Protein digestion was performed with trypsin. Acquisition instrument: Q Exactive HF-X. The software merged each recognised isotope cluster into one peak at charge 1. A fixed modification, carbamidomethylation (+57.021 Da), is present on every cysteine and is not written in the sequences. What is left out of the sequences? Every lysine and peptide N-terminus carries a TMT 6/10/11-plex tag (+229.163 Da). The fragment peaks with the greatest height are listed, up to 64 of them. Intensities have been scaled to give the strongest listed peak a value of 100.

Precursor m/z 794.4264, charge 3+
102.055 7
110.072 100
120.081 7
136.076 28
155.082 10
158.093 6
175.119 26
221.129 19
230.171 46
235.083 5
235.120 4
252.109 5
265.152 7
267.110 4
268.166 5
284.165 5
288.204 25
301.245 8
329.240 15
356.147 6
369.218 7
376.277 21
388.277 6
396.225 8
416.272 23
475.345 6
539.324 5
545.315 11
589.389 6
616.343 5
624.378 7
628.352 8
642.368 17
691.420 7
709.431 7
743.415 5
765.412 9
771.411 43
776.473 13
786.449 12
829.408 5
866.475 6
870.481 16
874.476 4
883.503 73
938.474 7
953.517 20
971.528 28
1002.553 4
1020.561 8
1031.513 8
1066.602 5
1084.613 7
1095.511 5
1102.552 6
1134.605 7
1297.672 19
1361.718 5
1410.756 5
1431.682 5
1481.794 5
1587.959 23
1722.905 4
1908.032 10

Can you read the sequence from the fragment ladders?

The precursor, m/z 794.4264 with charge state 3+, has neutral mass 2380.257 Da.

Reading from the C-terminal end, the y series starts at water plus a proton (19.018):
y1 175.119: +156.101 = R
y2 288.204: +113.085 = L/I
y 616.343: +328.139 = a stretch of undetermined residues
y 786.449: +170.106 = a gap, perhaps A + V, or G + L/I
y 883.503: +97.054 = P
y 1020.561: +137.058 = H
y 1134.605: +114.044 = N
y 1297.672: +163.067 = Y
y 1410.756: +113.084 = L/I
From the final y ion to the full peptide (MH+): 970.51 = a stretch of undetermined residues

b series read N-terminus first; origin at a proton (1.007):
b1 329.240: +328.233 = V with the terminal +229.16
b2 416.272: +87.032 = S
b4 642.368: +226.096 = a gap, perhaps E + P
b5 771.411: +129.043 = E
b6 870.481: +99.070 = V
b7 971.528: +101.047 = T
b8 1084.613: +113.085 = L/I
b10 1361.718: +277.105 = a gap, perhaps N + Y

Combined: VS[226.096 Da]EVTLYNHP[170.106 Da][328.139 Da]LR. These steps give only the mass of each gap. Each L may be isoleucine.

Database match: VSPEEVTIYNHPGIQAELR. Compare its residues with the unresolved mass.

- PE: calculated 226.095, observed 226.096
- GI: calculated 170.106, observed 170.106
- QAE: calculated 328.138, observed 328.139
Total: 2380.259 Da calculated, 2380.257 Da from the precursor.

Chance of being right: 0.99
Explained peaks:
imm(E) 102.055
imm(H) 110.072
imm(Y) 136.076
int(PG) 155.082
y1-NH3 158.093
y1 175.119
whole tag 230.171
int(HP) 235.120
int(NH) 252.109
int(PGI) 268.166
y2 288.204
a1 301.245
b1 329.240
int(PEE) 356.147
a2 388.277
int(PGIQ) 396.225
b2 416.272
y5 616.343
b4 642.368
a5 743.415
b5 771.411
y7 786.449
y8-NH3 866.475
b6 870.481
y8 883.503
b7-H2O 953.517
b7 971.528
y9-H2O 1002.553
y9 1020.561
b8-H2O 1066.602
b8 1084.613
y10 1134.605
y11 1297.672
b10 1361.718
y12 1410.756